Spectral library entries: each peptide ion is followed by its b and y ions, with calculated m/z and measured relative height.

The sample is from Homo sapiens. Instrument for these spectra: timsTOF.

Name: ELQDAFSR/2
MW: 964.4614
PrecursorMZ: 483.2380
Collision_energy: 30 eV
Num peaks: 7
262.151 64 y2
409.219 40 y3
480.257 46 y4
595.283 14 y5
704.325 20 b6
723.342 100 y6
836.426 19 y7

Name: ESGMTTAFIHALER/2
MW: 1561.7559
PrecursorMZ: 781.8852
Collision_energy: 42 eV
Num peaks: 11
274.103 59 b3
417.246 39 y3
488.283 94 y4
607.239 100 b6
625.342 86 y5
678.276 19 b7
738.426 25 y6
885.494 51 y7
956.531 48 y8
1057.579 34 y9
1158.627 9 y10

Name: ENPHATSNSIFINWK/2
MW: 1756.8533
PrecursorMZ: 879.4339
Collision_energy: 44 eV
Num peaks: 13
333.192 32 y2
341.146 31 b3
447.235 59 y3
478.204 38 b4
549.242 100 b5
560.319 27 y4
650.289 53 b6
707.388 36 y5
907.504 36 y7
938.396 35 b9
1209.626 30 y10
1280.663 10 y11
1311.633 5 b12

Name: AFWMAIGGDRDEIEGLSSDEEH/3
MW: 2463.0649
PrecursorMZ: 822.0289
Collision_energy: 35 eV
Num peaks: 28
405.192 41 b3
501.704 38 y9 2+
536.233 33 b4
607.270 73 b5
616.221 54 y5
622.768 64 y11 2+
675.301 61 b12 2+
703.253 53 y6
720.354 40 b6
731.843 70 b13 2+
758.332 84 y13 2+
777.375 29 b7
796.364 100 b14 2+
816.337 19 y7
824.875 51 b15 2+
844.356 98 y15 2+
872.866 43 y16 2+
873.358 55 y8
881.417 54 b16 2+
924.933 43 b17 2+
929.409 57 y17 2+
964.927 74 y18 2+
1002.401 41 y9
1030.447 68 y19 2+
1105.525 33 b10
1115.485 35 y10
1123.487 81 y20 2+
1349.594 51 b12

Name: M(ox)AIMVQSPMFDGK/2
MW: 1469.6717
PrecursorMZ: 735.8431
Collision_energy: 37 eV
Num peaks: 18
204.134 22 y2
219.080 23 b2
319.161 27 y3
332.164 100 b3
463.204 60 b4
466.230 28 y4
562.273 24 b5
597.270 12 y5
690.331 14 b6
694.323 78 y6
777.363 22 b7
781.355 88 y7
909.413 32 y8
1008.482 32 y9
1139.522 44 y10
1152.525 27 b10
1252.606 6 y11
1323.644 9 y12

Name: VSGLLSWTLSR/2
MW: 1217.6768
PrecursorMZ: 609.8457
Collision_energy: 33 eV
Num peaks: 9
244.129 44 b3
357.213 10 b4
470.297 71 b5
476.283 100 y4
662.362 38 y5
743.409 40 b7
749.394 97 y6
862.478 44 y7
1032.584 54 y9

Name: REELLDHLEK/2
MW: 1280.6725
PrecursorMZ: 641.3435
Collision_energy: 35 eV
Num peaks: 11
276.155 43 y2
389.239 27 y3
415.194 22 b3
526.298 12 y4
528.278 59 b4
641.325 37 y5
641.362 100 b5
756.389 32 b6
893.448 43 b7
1006.532 35 b8
1135.574 17 b9

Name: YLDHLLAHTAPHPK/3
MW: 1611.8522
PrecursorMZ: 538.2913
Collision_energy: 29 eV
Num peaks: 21
244.166 60 y2
277.155 73 b2
381.224 63 y3
392.182 71 b3
394.214 100 y7 2+
478.277 85 y4
532.780 77 b9 2+
542.817 36 y10 2+
549.314 85 y5
611.346 65 y11 2+
642.325 31 b5
650.362 47 y6
668.860 34 y12 2+
685.354 30 b12 2+
725.402 53 y13 2+
755.409 69 b6
787.421 37 y7
826.446 33 b7
858.458 59 y8
971.542 32 y9
1135.589 34 b10

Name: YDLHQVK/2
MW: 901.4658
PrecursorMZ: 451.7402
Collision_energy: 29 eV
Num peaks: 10
246.181 51 y2
279.098 34 b2
374.240 77 y3
392.182 29 b3
511.299 100 y4
529.241 36 b4
624.383 54 y5
657.299 36 b5
739.410 95 y6
756.367 26 b6

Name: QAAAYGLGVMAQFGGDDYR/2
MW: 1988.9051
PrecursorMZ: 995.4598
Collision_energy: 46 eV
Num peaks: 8
338.182 80 y2
505.241 64 b5
625.258 100 y5
732.367 58 b8
829.348 52 y7
957.406 85 y8
1028.443 65 y9
1159.484 52 y10

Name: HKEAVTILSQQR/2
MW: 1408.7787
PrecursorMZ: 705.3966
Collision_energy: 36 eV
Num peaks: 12
395.204 41 b3
466.241 43 b4
518.268 26 y4
565.309 46 b5
631.352 71 y5
666.357 73 b6
744.436 12 y6
779.441 36 b7
845.484 100 y7
944.552 42 y8
1015.589 29 y9
1144.632 83 y10

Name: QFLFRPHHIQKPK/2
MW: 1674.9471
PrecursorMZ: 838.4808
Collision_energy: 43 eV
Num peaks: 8
244.166 100 y2
372.261 81 y3
500.319 92 y4
613.403 40 y5
692.388 46 b5
926.500 36 b7
1063.558 60 b8
1432.796 34 b11

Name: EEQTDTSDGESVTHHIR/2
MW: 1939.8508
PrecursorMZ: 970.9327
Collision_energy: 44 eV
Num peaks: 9
288.203 41 y2
425.262 56 y3
603.226 100 b5
663.369 50 y5
704.273 71 b6
849.469 20 y7
906.332 73 b8
1035.533 35 y9
1237.592 45 y11

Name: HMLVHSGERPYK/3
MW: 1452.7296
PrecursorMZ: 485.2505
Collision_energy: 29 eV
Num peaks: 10
310.176 27 y2
382.191 35 b3
481.259 71 b4
487.246 84 y8 2+
536.780 100 y9 2+
618.318 15 b5
658.843 85 y11 2+
692.373 58 y5
749.394 32 y6
836.426 52 y7